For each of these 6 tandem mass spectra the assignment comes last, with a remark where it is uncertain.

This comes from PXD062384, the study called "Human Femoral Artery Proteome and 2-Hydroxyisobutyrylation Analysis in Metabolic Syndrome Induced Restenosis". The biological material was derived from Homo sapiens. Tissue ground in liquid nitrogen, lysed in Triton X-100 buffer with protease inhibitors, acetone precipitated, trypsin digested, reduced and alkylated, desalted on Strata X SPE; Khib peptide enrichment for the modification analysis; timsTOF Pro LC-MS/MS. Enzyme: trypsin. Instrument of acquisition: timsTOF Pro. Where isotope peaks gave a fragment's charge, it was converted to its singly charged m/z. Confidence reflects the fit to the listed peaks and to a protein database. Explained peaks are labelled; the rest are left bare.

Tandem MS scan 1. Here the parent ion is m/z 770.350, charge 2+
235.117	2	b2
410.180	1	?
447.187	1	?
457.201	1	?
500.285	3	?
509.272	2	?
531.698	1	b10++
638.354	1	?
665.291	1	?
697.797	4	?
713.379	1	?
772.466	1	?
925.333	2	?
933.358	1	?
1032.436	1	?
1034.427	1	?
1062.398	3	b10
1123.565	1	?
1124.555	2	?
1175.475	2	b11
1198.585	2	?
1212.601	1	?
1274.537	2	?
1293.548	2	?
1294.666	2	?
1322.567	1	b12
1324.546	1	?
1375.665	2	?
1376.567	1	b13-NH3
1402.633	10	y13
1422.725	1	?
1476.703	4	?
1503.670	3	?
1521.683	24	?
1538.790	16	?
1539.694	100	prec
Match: HPESNTAGMDIFAK + a sodium ion in place of a proton (+21.982 Da) (site open) (confidence 40%) / other (confidence 60%)
Observed mass: 1538.685 Da

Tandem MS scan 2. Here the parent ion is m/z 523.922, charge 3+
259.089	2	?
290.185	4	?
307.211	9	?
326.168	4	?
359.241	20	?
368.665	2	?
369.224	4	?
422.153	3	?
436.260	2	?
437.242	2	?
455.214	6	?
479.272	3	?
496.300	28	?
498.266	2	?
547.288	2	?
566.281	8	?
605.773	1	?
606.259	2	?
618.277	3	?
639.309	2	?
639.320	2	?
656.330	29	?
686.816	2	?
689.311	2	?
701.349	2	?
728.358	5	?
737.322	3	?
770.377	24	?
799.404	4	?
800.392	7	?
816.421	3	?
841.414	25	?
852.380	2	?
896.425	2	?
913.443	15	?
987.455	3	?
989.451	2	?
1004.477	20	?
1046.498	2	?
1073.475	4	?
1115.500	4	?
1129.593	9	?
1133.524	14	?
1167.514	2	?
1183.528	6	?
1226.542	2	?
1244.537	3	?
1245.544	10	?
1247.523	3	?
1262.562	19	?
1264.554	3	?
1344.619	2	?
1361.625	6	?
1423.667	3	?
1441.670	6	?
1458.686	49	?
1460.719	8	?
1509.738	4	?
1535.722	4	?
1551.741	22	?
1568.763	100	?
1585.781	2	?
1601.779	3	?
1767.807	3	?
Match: unidentified
Observed mass: 1568.744 Da

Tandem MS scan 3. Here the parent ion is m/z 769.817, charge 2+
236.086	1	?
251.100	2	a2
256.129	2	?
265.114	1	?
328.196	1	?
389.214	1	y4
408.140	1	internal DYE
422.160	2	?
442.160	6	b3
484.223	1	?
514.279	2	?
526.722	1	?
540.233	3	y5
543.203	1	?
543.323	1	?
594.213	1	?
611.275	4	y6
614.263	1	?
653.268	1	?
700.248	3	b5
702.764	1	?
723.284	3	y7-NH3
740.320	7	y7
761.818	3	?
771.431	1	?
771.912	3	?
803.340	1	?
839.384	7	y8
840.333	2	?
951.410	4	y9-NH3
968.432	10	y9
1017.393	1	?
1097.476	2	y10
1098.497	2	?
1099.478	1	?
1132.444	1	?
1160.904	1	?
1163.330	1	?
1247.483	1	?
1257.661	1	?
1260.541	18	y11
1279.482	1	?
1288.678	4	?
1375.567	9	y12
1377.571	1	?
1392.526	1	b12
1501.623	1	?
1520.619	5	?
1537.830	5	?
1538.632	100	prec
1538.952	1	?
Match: YDYEEVEAEGANK with a sodium ion in place of a proton (+21.982 Da); the site is not settled (confidence 90%)
Taxon: Homo sapiens
Observed mass: 1537.619 Da

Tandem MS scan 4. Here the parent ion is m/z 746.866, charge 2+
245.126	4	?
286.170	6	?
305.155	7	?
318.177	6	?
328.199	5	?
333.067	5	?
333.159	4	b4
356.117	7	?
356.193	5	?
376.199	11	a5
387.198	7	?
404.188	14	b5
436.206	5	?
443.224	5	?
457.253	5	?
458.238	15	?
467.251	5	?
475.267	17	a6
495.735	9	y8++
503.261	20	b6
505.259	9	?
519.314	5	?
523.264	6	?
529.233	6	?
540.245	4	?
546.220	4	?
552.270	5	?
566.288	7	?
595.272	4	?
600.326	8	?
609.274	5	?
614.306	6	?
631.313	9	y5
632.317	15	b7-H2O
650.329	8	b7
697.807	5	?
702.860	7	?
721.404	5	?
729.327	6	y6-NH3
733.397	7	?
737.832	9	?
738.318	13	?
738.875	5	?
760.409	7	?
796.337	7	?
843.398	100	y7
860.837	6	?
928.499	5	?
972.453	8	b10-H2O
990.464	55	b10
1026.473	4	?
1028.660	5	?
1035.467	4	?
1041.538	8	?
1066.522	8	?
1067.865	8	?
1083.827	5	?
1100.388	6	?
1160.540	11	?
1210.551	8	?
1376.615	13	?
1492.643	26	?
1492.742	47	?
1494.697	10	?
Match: FGGAAVFPN[Deamidated]QEQAR (confidence 65%) / FGGAAVFPNQEQ[Deamidated]AR (confidence 5%) / other (confidence 30%)
The site of the modification is ambiguous.
Observed mass: 1491.717 Da

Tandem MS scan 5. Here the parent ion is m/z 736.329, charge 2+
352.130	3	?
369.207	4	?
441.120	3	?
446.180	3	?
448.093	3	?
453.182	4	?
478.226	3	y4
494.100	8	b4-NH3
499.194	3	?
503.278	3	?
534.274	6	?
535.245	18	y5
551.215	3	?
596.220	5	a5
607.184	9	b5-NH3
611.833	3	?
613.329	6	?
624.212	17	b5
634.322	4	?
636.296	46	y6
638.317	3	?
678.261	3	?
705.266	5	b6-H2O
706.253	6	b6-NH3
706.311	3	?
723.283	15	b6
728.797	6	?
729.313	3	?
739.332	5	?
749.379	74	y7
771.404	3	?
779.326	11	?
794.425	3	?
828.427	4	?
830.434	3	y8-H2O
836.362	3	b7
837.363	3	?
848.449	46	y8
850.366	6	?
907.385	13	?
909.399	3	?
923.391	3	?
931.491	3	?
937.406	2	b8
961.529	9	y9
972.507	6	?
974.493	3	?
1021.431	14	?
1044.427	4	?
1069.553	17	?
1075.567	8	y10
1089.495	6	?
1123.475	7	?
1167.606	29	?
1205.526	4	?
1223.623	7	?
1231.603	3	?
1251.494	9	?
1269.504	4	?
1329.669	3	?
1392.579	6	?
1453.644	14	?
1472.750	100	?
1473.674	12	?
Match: C[Cysteinyl]SSNLVLTGSSER (confidence 85%) / other (confidence 15%)
Chemical formula: C56H98N18O24S2
Calculated mass: 1470.6443 Da
Matched intensity: 43%
Taxon: Homo sapiens
Observed mass: 1470.643 Da
Stretches of unproven order: C1-S3, S10-R13

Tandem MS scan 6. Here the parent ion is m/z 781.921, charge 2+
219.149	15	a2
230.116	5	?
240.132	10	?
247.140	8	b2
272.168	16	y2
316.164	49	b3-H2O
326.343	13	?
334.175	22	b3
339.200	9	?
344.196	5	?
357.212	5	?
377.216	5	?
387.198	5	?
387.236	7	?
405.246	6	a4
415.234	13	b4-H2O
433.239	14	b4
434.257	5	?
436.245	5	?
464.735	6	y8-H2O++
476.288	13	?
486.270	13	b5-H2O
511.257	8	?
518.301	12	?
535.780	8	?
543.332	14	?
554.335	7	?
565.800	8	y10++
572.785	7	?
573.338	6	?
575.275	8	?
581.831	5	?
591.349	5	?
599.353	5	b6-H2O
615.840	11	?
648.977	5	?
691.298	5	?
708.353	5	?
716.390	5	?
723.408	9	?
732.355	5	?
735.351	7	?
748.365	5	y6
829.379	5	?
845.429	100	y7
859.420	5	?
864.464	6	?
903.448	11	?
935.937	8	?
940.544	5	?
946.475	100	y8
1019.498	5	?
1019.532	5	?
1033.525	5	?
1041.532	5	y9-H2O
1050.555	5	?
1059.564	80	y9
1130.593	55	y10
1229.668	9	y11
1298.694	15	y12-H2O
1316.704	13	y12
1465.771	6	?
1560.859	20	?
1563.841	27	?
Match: VFSVAITPD[Dehydrated]HLEPR (confidence 50%) / VFSVAITPDHLE[Dehydrated]PR (confidence 35%) / other (confidence 15%)
The site of the modification is ambiguous.
Taxon: Homo sapiens
Observed mass: 1561.827 Da